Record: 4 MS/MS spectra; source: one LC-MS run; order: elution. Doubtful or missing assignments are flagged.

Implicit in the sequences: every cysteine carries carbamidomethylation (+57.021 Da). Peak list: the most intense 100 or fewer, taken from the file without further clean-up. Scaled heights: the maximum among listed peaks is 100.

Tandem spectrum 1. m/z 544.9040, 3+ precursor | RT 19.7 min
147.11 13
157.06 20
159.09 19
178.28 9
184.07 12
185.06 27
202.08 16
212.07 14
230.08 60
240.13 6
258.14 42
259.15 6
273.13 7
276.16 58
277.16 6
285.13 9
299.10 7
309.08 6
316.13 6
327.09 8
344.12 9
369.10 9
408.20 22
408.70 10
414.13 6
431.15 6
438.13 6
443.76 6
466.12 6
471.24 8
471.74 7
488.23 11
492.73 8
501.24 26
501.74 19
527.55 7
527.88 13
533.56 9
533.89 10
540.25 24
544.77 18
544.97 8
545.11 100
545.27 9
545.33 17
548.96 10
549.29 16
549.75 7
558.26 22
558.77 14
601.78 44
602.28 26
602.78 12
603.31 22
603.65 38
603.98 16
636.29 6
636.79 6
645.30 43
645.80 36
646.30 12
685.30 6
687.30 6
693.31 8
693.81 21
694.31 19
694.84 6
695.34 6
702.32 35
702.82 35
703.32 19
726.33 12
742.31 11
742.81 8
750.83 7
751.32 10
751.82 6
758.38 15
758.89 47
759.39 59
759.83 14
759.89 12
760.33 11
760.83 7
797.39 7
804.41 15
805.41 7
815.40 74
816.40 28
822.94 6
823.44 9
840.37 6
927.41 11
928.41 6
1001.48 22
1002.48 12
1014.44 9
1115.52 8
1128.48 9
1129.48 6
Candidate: NN[Deamidated]NSSNWGGGRPDEK
Reliability: probable, 90%
Other contenders: N[Deamidated]NNSSNWGGGRPDEK - unlikely, 5%
Modifications: deamidation on N2 | Formula: C65H97N23O27 | Source protein: Trinucleotide repeat-containing gene 6B protein (TNRC6B, Q9UPQ9) | Location: 703-717 | Species: Homo sapiens | Residues whose order the peaks leave open: G9-R11, P12-D13
Ions assigned under the best match: 147.11 = y1+; 159.09 = imm(W); 202.08 = a2+; 212.07 = b2-H2O+; 230.08 = b2+; 258.14 = y2-H2O+; 259.15 = y2-H2O+ M+1; 276.16 = y2+; 277.16 = y2+ M+1; 316.13 = a3+; 327.09 = b3-NH3+; 344.12 = b3+; 408.20 = y8++; 408.70 = y8++ M+1; 414.13 = b4-NH3+; 431.15 = b4+; 488.23 = y4+; 492.73 = y9-NH3++; 501.24 = y9++; 501.74 = y9++ M+1; 549.75 = y10-NH3++; 558.26 = y10++; 558.77 = y10++ M+1; 601.78 = y11++; 602.28 = y11++ M+1; 602.78 = y11++ M+2; 636.29 = y12-H2O++; 636.79 = y12-NH3++; 645.30 = y12++; 645.80 = y12++ M+1; 646.30 = y12++ M+2; 693.31 = y13-H2O++; 693.81 = y13-NH3++; 694.31 = y13-NH3++ M+1; 702.32 = y13++; 702.82 = y13++ M+1; 703.32 = y13++ M+2; 750.83 = y14-H2O++; 751.32 = y14-NH3++; 751.82 = y14-NH3++ M+1; 758.38 = y7+; 759.83 = y14++; 760.33 = y14++ M+1; 760.83 = y14++ M+2; 797.39 = y8-H2O+; 815.40 = y8+; 816.40 = y8+ M+1; 1001.48 = y9+; 1002.48 = y9+ M+1; 1115.52 = y10+

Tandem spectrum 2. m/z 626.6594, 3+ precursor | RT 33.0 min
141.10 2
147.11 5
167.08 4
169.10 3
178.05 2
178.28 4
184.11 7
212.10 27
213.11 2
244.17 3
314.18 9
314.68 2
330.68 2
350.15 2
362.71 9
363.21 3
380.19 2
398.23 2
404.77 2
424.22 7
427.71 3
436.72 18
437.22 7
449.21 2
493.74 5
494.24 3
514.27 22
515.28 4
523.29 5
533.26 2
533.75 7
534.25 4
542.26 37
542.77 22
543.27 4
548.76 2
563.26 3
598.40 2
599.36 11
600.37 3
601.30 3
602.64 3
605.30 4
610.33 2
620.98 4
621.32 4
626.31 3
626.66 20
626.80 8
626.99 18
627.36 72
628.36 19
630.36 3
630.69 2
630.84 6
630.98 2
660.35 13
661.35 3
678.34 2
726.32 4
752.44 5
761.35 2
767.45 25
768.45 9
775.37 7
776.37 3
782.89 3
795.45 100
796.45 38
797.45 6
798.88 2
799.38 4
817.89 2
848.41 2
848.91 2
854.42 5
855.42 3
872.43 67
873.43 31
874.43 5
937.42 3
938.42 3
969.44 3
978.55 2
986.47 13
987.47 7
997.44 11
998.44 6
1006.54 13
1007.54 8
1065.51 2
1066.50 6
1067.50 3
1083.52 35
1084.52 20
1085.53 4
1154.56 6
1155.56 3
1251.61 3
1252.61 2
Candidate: [Carbamyl]-SRINLPAPNPDHVGGYK
Reliability: probable, 85%
Modifications: carbamylation on the N-terminus | Formula: C82H128N26O25 | Source protein: Electrogenic aspartate/glutamate antiporter SLC25A13, mitochondrial (SLC25A13, Q9UJS0) | Location: 625-641 | Species: Homo sapiens | Residues whose order the peaks leave open: S1-N4, G14-Y16
Ions assigned: 141.10 = int. PA-CO; 147.11 = y1+; 169.10 = int. PA; 184.11 = int. PN-CO; 212.10 = int. PN; 213.11 = int. PN M+1; 314.18 = b5++; 314.68 = b5++ M+1; 330.68 = y6++; 350.15 = int. PDH; 362.71 = b6++; 363.21 = b6++ M+1; 380.19 = int. PAPN; 398.23 = b7++; 424.22 = y4+; 427.71 = y8-H2O++; 436.72 = y8++; 437.22 = y8++ M+1; 449.21 = int. PDHV; 493.74 = y9++; 494.24 = y9++ M+1; 514.27 = b4+; 515.28 = b4+ M+1; 523.29 = y5+; 533.26 = y10-H2O++; 533.75 = y10-NH3++; 534.25 = y10-NH3++ M+1; 542.26 = y10++; 542.77 = y10++ M+1; 543.27 = y10++ M+2; 563.26 = int. PDHVGG; 601.30 = b11-NH3++; 610.33 = b5-NH3+; 620.98 = parent-NH3+++; 621.32 = parent-NH3+++ M+1; 626.66 = parent+++; 626.99 = parent+++ M+1; 660.35 = y6+; 661.35 = y6+ M+1; 678.34 = b12++; 767.45 = a7+; 768.45 = a7+ M+1; 775.37 = y7+; 776.37 = y7+ M+1; 795.45 = b7+; 796.45 = b7+ M+1; 797.45 = b7+ M+2; 854.42 = y8-H2O+; 855.42 = y8-H2O+ M+1; 872.43 = y8+; 873.43 = y8+ M+1; 874.43 = y8+ M+2; 969.44 = y9-NH3+; 978.55 = a9+; 986.47 = y9+; 987.47 = y9+ M+1; 1006.54 = b9+; 1007.54 = b9+ M+1; 1065.51 = y10-H2O+; 1066.50 = y10-NH3+; 1067.50 = y10-NH3+ M+1; 1083.52 = y10+; 1084.52 = y10+ M+1; 1085.53 = y10+ M+2; 1154.56 = y11+; 1155.56 = y11+ M+1; 1251.61 = y12+; 1252.61 = y12+ M+1

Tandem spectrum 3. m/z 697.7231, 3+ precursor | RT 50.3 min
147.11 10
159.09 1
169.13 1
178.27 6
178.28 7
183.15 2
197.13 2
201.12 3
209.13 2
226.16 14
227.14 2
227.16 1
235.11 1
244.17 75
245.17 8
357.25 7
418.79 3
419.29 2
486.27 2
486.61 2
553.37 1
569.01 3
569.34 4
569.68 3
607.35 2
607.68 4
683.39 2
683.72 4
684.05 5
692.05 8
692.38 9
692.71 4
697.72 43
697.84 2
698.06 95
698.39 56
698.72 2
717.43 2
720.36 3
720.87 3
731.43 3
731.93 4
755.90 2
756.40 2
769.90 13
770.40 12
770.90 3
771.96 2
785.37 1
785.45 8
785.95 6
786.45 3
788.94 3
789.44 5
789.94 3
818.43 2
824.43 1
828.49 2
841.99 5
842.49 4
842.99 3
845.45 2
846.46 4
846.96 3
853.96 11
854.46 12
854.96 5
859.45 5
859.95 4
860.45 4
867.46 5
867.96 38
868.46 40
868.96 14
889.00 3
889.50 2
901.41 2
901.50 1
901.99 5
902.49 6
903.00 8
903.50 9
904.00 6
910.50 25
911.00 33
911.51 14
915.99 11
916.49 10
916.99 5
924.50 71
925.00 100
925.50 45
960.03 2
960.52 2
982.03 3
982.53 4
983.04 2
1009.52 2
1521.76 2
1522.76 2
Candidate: [Carbamyl]-LDDMINRPRWVVPVLPK
Reliability: likely, 70%
Ions assigned: 147.11 = y1+; 159.09 = imm(W); 169.13 = int. VP-CO; 197.13 = int. VP; 226.16 = y2-H2O+; 227.14 = y2-NH3+; 227.16 = y2-H2O+ M+1; 244.17 = y2+; 245.17 = y2+ M+1; 357.25 = y3+; 553.37 = y5+; 569.01 = y14+++; 569.34 = y14+++ M+1; 569.68 = y14+++ M+2; 607.35 = y15+++; 607.68 = y15+++ M+1; 692.05 = parent-NH3+++; 692.38 = parent-NH3+++ M+1; 692.71 = parent-NH3+++ M+2; 697.72 = parent+++; 698.06 = parent+++ M+1; 698.39 = parent+++ M+2; 698.72 = parent+++ M+3; 720.36 = b11++; 720.87 = b11++ M+1; 769.90 = b12++; 770.40 = b12++ M+1; 770.90 = b12++ M+2; 818.43 = b13++; 859.45 = b14-NH3++; 859.95 = b14-NH3++ M+1; 860.45 = b14-NH3++ M+2; 867.96 = b14++; 868.46 = b14++ M+1; 868.96 = b14++ M+2; 901.41 = b7+; 915.99 = b15-NH3++; 916.49 = b15-NH3++ M+1; 916.99 = b15-NH3++ M+2; 924.50 = b15++; 925.00 = b15++ M+1; 925.50 = b15++ M+2; 1521.76 = b12-NH3+; 1522.76 = b12-NH3+ M+1

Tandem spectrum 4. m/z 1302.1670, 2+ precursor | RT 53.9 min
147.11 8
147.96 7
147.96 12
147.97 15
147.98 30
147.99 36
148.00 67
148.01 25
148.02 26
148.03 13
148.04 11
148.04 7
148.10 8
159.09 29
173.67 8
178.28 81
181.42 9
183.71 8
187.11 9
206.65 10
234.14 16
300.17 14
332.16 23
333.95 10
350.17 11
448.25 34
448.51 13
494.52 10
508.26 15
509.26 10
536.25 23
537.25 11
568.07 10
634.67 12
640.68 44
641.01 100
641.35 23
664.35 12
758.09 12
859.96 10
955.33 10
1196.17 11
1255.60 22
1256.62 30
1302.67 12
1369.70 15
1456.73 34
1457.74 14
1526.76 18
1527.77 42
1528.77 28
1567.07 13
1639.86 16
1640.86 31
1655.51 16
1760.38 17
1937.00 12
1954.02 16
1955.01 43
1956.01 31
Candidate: YSVWIGGSILASLSTFQQ[Deamidated]MWISK
Reliability: possible, 55%
Other contenders: YSVWIGGSILASLSTFQ[Deamidated]QMWISK - possible, 40%
Ions assigned under the best match: 147.11 = y1+; 159.09 = imm(W); 234.14 = y2+; 332.16 = b3-H2O+; 350.17 = b3+; 508.26 = a4+; 509.26 = a4+ M+1; 536.25 = b4+; 537.25 = b4+ M+1; 664.35 = y5+; 1256.62 = y10+; 1369.70 = y11+; 1456.73 = y12+; 1457.74 = y12+ M+1; 1527.77 = y13+; 1528.77 = y13+ M+1; 1640.86 = y14+; 1937.00 = y18-H2O+; 1955.01 = y18+; 1956.01 = y18+ M+1

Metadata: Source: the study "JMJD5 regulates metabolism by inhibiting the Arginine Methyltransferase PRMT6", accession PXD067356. Organisms in this study: Homo sapiens and Mus musculus. The study asks how the dioxygenase JMJD5 acts on its targets and identifies arginine hydroxylation of ISY1, which then inhibits PRMT6. These runs analyse ISY1 in the presence of wild-type or catalytically dead JMJD5, in triplicate, presumably to detect the JMJD5-dependent hydroxylation. Recorded for this sample: genotype: JMJD5 wild type. Peptides were produced with trypsin as the protease. For these measurements the instrument was Orbitrap Fusion Lumos and fragmentation was done by HCD.